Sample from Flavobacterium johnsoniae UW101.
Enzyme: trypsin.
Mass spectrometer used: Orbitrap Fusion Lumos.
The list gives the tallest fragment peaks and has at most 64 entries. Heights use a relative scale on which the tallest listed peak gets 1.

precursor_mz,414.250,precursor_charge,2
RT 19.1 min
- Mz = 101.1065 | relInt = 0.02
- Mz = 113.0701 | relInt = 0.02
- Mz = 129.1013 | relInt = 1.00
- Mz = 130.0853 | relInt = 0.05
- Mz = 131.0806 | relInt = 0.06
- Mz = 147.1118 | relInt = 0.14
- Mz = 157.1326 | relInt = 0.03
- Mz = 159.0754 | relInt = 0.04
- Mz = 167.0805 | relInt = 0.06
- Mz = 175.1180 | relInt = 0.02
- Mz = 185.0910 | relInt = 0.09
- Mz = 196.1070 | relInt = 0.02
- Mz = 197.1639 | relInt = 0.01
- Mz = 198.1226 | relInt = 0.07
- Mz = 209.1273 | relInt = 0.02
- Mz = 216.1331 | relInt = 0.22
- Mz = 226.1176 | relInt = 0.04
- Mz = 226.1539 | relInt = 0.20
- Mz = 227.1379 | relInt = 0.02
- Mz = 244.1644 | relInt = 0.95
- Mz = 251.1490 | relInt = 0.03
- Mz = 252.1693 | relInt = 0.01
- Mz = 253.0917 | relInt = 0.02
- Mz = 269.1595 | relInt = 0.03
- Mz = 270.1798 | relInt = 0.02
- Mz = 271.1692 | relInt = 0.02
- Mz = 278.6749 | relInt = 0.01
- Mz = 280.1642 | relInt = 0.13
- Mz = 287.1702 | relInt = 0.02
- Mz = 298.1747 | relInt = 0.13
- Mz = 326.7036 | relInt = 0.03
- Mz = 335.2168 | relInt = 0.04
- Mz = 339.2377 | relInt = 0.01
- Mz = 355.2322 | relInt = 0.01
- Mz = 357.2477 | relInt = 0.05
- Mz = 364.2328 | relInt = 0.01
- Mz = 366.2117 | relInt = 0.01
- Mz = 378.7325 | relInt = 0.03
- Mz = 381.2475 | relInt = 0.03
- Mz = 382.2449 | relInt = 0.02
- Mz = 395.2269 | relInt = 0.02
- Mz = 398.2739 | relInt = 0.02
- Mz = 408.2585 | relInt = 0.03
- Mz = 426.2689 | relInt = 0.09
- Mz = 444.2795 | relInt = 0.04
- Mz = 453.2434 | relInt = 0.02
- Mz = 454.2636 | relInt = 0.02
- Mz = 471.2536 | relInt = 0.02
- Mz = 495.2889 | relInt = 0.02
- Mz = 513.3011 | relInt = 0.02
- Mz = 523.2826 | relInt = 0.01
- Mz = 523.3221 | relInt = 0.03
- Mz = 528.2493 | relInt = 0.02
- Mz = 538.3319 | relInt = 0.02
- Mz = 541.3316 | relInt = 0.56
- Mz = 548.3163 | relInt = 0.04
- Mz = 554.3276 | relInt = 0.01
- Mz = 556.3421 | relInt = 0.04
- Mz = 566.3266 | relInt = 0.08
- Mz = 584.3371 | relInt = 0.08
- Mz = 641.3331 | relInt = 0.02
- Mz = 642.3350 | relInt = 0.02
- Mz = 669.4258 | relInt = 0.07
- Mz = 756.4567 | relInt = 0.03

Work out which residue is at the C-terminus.
It is lysine (K).

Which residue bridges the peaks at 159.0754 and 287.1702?
The difference is 128.0948, which corresponds to lysine (K), residue mass 128.0950.

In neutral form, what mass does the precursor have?
Using (m/z − 1.00728) × 2, the mass is 826.485 Da.

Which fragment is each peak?
101.11 is K immonium, 129.10 is y1-H2O, 130.09 is y1-NH3, 131.08 is a2, 147.11 is y1, 159.08 is b2, 167.08 is int(PS-H2O), 185.09 is int(PS), 198.12 is int(SK-H2O), 216.13 is int(SK), 226.15 is y2-H2O, 227.14 is y2-NH3, 244.16 is y2, 269.16 is b3-H2O, 271.17 is y5 2+, 280.16 is int(PSI-H2O), 287.17 is b3, 298.17 is int(PSI), 326.70 is y6-NH3 2+, 335.22 is y6 2+, 339.24 is y3-H2O, 357.25 is y3, 366.21 is b4-H2O, 378.73 is y7 2+, 395.23 is int(PSIP), 426.27 is y4-H2O, 444.28 is y4, 453.24 is b5-H2O, 471.25 is b5, 523.32 is y5-H2O, 541.33 is y5, 556.34 is a6, 566.33 is b6-H2O, 584.34 is b6, 669.43 is y6, 756.46 is y7

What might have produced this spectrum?
ASKPSIPK
Est. probability: 0.99

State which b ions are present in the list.
b2, b3, b5 and b6.

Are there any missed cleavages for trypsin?
There are none.